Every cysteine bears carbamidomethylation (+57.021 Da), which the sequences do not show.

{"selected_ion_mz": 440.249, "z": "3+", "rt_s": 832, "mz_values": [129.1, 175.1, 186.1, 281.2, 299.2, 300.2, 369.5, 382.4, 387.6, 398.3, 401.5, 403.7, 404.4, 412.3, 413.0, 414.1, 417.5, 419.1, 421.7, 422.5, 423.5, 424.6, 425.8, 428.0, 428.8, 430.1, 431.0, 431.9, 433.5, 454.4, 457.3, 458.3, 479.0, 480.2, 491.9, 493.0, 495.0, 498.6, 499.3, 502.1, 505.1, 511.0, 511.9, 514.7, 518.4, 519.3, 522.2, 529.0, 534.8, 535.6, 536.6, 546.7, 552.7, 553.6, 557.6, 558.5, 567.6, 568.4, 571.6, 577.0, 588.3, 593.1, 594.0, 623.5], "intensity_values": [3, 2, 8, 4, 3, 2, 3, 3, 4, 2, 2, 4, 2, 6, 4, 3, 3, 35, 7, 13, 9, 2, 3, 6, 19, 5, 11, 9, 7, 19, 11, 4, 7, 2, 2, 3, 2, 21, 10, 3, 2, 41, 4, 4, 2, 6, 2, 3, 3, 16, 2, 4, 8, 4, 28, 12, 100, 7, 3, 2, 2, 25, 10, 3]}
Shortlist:
1) GKLLTM(+15.99)AMPKGR: more likely than not, 80%
2) GKLLTMAM(+15.99)PKGR: less likely, 15%
Protein's organism: Bacillus subtilis
Peak assignments, taking the likeliest candidate: [(175.1, "y1"), (186.1, "b2"), (299.2, "b3"), (412.3, "b4"), (454.4, "y8(2+)"), (457.3, "y4"), (458.3, "y4 iso1"), (511.0, "y9(2+)"), (535.6, "b10-H2O(2+)"), (567.6, "y10(2+)"), (588.3, "y5")]

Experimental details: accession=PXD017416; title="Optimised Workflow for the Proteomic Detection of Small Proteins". Material from Bacillus subtilis subsp. subtilis str. 168 was analysed. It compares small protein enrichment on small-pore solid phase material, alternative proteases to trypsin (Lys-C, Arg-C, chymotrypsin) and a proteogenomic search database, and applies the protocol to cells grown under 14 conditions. Experimental condition: strain: 168 trp+; material: cells (intracellular proteins); extract: Arg-C digest; method: LTQ Orbitrap Elite, CID. The proteins were cleaved with trypsin. The peptide ions were fragmented by CID. The fragment scans are low resolution (about ±0.5 m/z).